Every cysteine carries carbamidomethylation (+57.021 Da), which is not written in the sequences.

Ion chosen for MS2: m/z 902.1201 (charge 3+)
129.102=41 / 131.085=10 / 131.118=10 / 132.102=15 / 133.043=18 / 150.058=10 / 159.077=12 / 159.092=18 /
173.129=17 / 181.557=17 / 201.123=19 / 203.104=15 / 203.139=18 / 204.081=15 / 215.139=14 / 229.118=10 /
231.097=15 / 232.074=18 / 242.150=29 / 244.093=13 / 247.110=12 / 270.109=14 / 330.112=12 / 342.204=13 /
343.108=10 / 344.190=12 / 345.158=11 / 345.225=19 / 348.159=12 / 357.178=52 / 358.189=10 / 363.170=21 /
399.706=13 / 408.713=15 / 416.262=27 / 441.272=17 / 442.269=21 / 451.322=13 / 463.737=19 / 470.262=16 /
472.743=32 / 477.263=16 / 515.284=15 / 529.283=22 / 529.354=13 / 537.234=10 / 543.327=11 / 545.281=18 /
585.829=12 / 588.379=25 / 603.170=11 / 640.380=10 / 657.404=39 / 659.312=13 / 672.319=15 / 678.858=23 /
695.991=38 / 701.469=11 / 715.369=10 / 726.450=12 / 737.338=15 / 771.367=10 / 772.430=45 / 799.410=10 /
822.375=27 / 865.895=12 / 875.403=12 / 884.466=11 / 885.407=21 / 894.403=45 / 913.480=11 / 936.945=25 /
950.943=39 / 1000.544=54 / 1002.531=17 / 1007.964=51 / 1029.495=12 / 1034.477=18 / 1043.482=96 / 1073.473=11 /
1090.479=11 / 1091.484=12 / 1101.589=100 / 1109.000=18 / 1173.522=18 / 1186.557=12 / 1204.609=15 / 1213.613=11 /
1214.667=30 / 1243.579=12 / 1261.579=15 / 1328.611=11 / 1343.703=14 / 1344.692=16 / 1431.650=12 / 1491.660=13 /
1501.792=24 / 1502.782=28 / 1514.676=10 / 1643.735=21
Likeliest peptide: TEKWNTDNTLGTEITVEDQLARGL (99%)
Chemical formula: C115H186N32O43; Calculated mass: 2703.3352 Da; Error: +1.2 ppm; Share of listed intensity explained: 27%; Backbone bonds with an ion: 13 of 23; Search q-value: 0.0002; From protein: Non-selective voltage-gated ion channel VDAC1 (VDAC1, P21796); Location: 72-95; Protein's organism: Homo sapiens
Ion assignments: 132.102 [y1+]; 345.225 [y3+]; 416.262 [y4+]; 657.404 [y6+]; 772.430 [y7+]; 1000.544 [y9+]; 1101.589 [y10+]; 1214.667 [y11+]; 1343.703 [y12+]; 1501.792 [y14+]; 231.097 [b2+]; 659.312 [b5+]; 1090.479 [b9+]; 640.380 [y6-NH3+]; 537.234 [b9-NH3++]; 672.319 [b12-H2O++]; 203.104 [a2+]; 357.178 [internal DQL]; 159.092 [imm(W)]; 1091.484 [b9+ M+1]

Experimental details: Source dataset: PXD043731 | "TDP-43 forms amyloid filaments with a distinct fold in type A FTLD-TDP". Species of origin: Homo sapiens. enzyme=chymotrypsin. MS/MS on Orbitrap Eclipse, fragmentation by HCD.